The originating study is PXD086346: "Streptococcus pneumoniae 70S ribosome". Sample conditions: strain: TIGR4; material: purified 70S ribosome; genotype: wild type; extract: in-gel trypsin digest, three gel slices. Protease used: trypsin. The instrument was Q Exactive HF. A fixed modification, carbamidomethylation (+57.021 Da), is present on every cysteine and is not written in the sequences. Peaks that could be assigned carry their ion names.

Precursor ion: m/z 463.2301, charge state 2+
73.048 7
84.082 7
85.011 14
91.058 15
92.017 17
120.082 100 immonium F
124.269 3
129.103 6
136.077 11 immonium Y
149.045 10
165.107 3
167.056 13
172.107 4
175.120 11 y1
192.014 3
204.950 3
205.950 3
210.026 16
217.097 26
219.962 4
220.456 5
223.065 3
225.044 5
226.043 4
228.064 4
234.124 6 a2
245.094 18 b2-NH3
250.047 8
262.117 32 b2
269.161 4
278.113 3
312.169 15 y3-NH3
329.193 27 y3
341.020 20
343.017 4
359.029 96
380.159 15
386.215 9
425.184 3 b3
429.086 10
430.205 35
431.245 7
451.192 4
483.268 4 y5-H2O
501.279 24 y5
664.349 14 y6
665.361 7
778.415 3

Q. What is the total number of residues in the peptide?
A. The peptide is 8 residues long.

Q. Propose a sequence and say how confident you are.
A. FNYATPGR, 95%

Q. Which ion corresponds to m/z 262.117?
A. Peak m/z 262.117 -> b2: the first 2 residues (FN), charge 1+.